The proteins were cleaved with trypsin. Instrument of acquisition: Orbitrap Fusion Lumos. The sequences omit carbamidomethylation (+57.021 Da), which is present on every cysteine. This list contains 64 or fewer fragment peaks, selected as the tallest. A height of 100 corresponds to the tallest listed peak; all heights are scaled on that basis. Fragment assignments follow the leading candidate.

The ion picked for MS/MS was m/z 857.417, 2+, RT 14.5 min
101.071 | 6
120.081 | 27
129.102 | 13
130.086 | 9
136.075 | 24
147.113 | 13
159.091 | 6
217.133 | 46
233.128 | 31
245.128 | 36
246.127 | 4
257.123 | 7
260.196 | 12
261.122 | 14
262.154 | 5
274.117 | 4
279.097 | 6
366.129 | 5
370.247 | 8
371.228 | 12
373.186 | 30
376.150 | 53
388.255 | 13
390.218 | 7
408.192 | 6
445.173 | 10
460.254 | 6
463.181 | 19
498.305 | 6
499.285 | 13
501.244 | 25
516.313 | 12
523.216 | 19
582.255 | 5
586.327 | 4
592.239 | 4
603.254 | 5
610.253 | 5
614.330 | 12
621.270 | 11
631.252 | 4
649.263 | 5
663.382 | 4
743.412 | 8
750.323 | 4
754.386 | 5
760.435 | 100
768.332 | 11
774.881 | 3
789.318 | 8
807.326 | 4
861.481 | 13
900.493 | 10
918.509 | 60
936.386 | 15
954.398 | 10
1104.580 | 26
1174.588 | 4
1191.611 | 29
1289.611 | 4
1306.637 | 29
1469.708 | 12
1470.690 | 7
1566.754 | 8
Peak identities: [(147.113, "y1"), (260.196, "y2"), (388.255, "y3"), (516.313, "y4"), (663.382, "y5"), (760.435, "y6"), (861.481, "y7"), (918.509, "y8"), (1104.580, "y9"), (1191.611, "y10"), (1306.637, "y11"), (1469.708, "y12"), (1566.754, "y13"), (245.128, "b2"), (408.192, "b3"), (523.216, "b4"), (610.253, "b5"), (954.398, "b8"), (129.102, "y1-H2O"), (130.086, "y1-NH3"), (370.247, "y3-H2O"), (371.228, "y3-NH3"), (498.305, "y4-H2O"), (499.285, "y4-NH3"), (743.412, "y6-NH3"), (900.493, "y8-H2O"), (1174.588, "y10-NH3"), (1289.611, "y11-NH3"), (774.881, "y13-H2O++"), (592.239, "b5-H2O"), (936.386, "b8-H2O"), (217.133, "a2"), (582.255, "a5"), (233.128, "int PY-CO"), (257.123, "int QQ"), (261.122, "int PY"), (274.117, "int SW"), (279.097, "int YD"), (366.129, "int YDS"), (373.186, "int PFQ"), (376.150, "int PYD"), (463.181, "int PYDS"), (501.244, "int PFQQ"), (614.330, "int PFQQL"), (649.263, "int PYDSW"), (101.071, "Q immonium"), (120.081, "F immonium"), (136.075, "Y immonium"), (159.091, "W immonium")]
Best hit: FPYDSWGTPFQQLK 0.99
Modified residues: none | Monoisotopic mass: 1712.8199 Da | Explained intensity: 90% | Order not fixed by the main ion series: none